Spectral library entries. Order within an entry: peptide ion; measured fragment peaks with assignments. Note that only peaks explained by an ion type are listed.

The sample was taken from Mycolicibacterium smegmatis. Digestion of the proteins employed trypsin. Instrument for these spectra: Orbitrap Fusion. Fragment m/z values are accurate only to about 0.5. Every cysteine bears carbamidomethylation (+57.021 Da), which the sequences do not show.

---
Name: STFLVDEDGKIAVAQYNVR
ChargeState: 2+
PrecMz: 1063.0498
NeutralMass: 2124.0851
MZ: [120.2, 175.1, 318.1, 336.1, 449.2, 551.2, 750.4, 849.5, 902.5, 920.6, 1033.5, 1218.8]
ab: [220, 402, 999, 677, 477, 217, 342, 255, 210, 430, 399, 257]
assignment: ["F immonium", "y1", "b3-H2O", "b3", "b4", "y4", "y6", "y7", "y8-H2O", "y8", "y9", "y11"]
Match confidence: 0.99

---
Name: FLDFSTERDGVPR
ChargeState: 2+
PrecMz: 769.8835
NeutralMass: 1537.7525
MZ: [175.1, 233.2, 255.2, 272.2, 376.2, 415.2, 428.3, 582.4, 1111.6]
ab: [587, 393, 250, 442, 200, 157, 858, 999, 362]
assignment: ["y1", "a2", "y2-NH3", "y2", "b3", "y7²⁺", "y4", "y10²⁺", "b9"]
Match confidence: 0.99

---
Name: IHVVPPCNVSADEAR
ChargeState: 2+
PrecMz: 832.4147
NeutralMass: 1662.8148
MZ: [175.1, 223.1, 234.2, 246.3, 251.2, 332.2, 350.2, 351.2, 375.2, 421.3, 449.3, 608.4, 823.4, 1021.4, 1118.5, 1197.7, 1198.5, 1215.6, 1216.6, 1314.7, 1315.6, 1413.8]
ab: [51, 67, 149, 70, 722, 28, 999, 101, 112, 50, 159, 305, 75, 28, 87, 40, 54, 929, 287, 148, 46, 64]
assignment: ["y1", "a2", "b2-NH3", "y2", "b2", "b3-H2O", "b3", "b3 iso1", "y3", "a4", "b4", "y11²⁺", "parent-H2O²⁺", "y9", "y10", "y11-H2O", "y11-NH3", "y11", "y11 iso1", "y12", "y12 iso1", "y13"]
Match confidence: 0.99

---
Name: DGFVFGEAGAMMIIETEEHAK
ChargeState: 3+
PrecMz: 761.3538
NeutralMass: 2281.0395
MZ: [120.2, 130.0, 147.1, 201.2, 320.1, 355.2, 484.2, 613.4, 697.2, 714.2, 843.4, 956.4, 957.4, 1069.5, 1070.5, 1200.5, 1331.6]
ab: [999, 139, 136, 182, 558, 267, 128, 213, 171, 269, 193, 344, 134, 334, 118, 289, 143]
assignment: ["F immonium", "y1-NH3", "y1", "y2-NH3 or b4-H2O²⁺", "b3", "y3", "y4", "y5", "y6-NH3", "y6", "y7", "y8", "y8 iso1", "y9", "y9 iso1", "y10", "y11"]
Match confidence: 0.99

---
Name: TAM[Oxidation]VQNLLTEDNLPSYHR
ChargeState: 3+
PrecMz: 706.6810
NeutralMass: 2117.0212
MZ: [136.1, 145.1, 157.1, 173.1, 175.1, 320.1, 330.2, 547.3, 562.3, 659.3, 660.4, 772.5, 774.4, 886.5, 1001.5, 1130.5, 1231.6]
ab: [260, 166, 97, 253, 213, 130, 119, 95, 156, 999, 509, 102, 96, 111, 96, 91, 200]
assignment: ["Y immonium", "a2", "y1-H2O or y2²⁺", "b2", "y1", "b3", "y5²⁺", "b5", "y4", "y5", "y5 iso1", "y6", "b7", "y7", "y8", "y9", "y10"]
Match confidence: 0.99